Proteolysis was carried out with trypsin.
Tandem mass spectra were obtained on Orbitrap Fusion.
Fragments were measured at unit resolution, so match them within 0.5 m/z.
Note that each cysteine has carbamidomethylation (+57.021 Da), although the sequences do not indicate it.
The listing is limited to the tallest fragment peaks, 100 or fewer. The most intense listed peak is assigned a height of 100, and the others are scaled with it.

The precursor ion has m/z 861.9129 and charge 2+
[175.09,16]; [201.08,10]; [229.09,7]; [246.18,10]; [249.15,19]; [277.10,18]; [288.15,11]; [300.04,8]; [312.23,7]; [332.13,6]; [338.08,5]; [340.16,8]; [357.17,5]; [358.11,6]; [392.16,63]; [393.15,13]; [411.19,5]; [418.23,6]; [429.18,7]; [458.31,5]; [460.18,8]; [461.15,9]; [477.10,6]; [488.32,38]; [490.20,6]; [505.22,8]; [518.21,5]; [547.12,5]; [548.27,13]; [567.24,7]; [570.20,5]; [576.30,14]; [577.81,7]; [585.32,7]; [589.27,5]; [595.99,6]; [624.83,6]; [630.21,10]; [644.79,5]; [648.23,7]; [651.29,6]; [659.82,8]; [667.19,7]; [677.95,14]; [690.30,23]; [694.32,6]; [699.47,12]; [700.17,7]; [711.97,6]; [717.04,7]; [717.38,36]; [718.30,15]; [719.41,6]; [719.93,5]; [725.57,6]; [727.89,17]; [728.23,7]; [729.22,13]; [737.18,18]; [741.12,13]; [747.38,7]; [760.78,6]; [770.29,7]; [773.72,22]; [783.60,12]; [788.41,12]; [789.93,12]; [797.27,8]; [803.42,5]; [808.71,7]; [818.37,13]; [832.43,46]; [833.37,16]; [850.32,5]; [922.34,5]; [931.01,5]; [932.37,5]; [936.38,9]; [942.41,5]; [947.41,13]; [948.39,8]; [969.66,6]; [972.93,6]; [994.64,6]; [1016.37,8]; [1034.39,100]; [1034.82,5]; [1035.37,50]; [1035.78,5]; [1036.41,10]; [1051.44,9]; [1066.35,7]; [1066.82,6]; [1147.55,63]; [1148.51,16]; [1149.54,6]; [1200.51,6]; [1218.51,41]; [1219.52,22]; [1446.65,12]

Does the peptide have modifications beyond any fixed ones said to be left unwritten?
No reportable modification.

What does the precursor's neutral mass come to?
Subtract 1.00728 from the m/z and multiply the result by 2: 1721.811 Da.

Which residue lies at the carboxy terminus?
R (arginine).

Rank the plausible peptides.
FEDLAISDDGGDTVIR
P(correct): 99%
Alternative assignments: none

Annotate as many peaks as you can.
y1 = 175.09 | a2 = 249.15 | b2 = 277.10 | y2 = 288.15 | b3 = 392.16 | b3 isotope = 393.15 | y4 = 488.32 | b4 = 505.22 | a5 = 548.27 | b5 = 576.30 | y5-H2O = 585.32 | y7 = 717.38 | y7 isotope = 718.30 | y15 2+ = 788.41 | y8 = 832.43 | y8 isotope = 833.37 | y9 = 947.41 | y9 isotope = 948.39 | y10-H2O = 1016.37 | y10 = 1034.39 | y11 = 1147.55 | y11 isotope = 1148.51 | y12-H2O = 1200.51 | y12 = 1218.51 | y12 isotope = 1219.52 | y14 = 1446.65

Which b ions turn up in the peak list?
b2, b3, b4 and b5.

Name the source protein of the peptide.
Cadherin (Tery_2591, Q111N6), residues 554 to 569.

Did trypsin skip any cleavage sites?
No site was missed.

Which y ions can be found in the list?
y1, y2, y4, y7, y8, y9, y10, y11, y12, y14 and y15.